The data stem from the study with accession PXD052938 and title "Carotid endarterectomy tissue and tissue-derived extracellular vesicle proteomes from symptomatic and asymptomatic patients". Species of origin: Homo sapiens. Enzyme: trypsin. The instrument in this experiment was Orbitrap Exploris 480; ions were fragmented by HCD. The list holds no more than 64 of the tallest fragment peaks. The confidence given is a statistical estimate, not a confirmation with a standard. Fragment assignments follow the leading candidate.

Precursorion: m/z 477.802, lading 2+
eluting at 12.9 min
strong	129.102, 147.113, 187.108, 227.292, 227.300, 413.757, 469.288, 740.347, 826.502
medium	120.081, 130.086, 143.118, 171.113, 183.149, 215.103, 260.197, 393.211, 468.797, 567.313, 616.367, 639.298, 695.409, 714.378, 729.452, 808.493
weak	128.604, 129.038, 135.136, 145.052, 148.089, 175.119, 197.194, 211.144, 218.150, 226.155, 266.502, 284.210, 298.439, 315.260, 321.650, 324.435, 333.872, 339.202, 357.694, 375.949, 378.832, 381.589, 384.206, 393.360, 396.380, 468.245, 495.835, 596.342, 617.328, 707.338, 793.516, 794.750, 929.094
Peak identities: {"y1-H2O": 129.102, "y1-NH3": 130.086, "y1": 147.113, "b2": 226.155, "y2": 260.197, "b6-H2O++": 339.202, "y7++": 413.757, "internal PIQE": 468.245, "p-H2O++": 468.797, "p-NH3++": 469.288, "internal PIQEV": 567.313, "b5": 596.342, "y5": 616.367, "b6": 695.409, "y6": 729.452, "b7": 808.493, "y7": 826.502}
Rank 1: KPIQEVLK (high)
Modifications: none
Formula: C44H79N11O12
Calculated monoisotopic mass: 953.5910 Da
Matched intensity: 45%
Precursor neutral mass: 953.589 Da